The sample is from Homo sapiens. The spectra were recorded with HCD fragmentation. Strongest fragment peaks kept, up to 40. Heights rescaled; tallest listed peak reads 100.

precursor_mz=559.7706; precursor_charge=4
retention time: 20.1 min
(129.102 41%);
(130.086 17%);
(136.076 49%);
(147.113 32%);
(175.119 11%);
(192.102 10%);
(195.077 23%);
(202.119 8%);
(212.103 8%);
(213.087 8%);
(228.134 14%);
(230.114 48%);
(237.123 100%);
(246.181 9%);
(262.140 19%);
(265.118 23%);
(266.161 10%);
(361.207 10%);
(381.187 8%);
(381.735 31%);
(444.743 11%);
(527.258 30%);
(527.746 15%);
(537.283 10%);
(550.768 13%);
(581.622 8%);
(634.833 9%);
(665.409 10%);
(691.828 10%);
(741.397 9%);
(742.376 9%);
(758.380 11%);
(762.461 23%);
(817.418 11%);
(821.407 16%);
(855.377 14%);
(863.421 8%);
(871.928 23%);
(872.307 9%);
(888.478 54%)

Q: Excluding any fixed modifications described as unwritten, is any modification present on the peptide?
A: Yes. Mods: carbamidomethylation on C6 and deamidation on N9.

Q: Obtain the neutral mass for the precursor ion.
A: 2235.053 Da, obtained as 4 × (m/z − 1.00728).

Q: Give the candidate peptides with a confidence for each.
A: TQTYTC[Carbamidomethyl]NVN[Deamidated]HKPSNTKVDK (85%) or TQTYTC[Carbamidomethyl]N[Deamidated]VNHKPSNTKVDK (10%)

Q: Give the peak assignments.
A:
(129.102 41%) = y1-H2O+;
(130.086 17%) = y1-NH3+;
(136.076 49%) = imm Y;
(147.113 32%) = y1+;
(175.119 11%) = n/a;
(192.102 10%) = n/a;
(195.077 23%) = n/a;
(202.119 8%) = a2+;
(212.103 8%) = b2-H2O+;
(213.087 8%) = b2-NH3+;
(228.134 14%) = n/a;
(230.114 48%) = b2+;
(237.123 100%) = int. TY-CO;
(246.181 9%) = n/a;
(262.140 19%) = y2+;
(265.118 23%) = int. TY;
(266.161 10%) = int. HK;
(361.207 10%) = y3+;
(381.187 8%) = int. N[Deamidated]HK;
(381.735 31%) = n/a;
(444.743 11%) = y8++;
(527.258 30%) = n/a;
(527.746 15%) = n/a;
(537.283 10%) = n/a;
(550.768 13%) = n/a;
(581.622 8%) = y15+++;
(634.833 9%) = y11++;
(665.409 10%) = n/a;
(691.828 10%) = n/a;
(741.397 9%) = n/a;
(742.376 9%) = n/a;
(758.380 11%) = n/a;
(762.461 23%) = n/a;
(817.418 11%) = n/a;
(821.407 16%) = y14++;
(855.377 14%) = n/a;
(863.421 8%) = y15-NH3++;
(871.928 23%) = y15++;
(872.307 9%) = n/a;
(888.478 54%) = y8+

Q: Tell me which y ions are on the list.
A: y1, y2, y3, y8, y11, y14 and y15.

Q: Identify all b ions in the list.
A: b2.

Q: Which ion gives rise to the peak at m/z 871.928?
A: mz=871.928; ion=y15++; description=the last 15 residues (TCNVNHKPSNTKVDK), charge 2+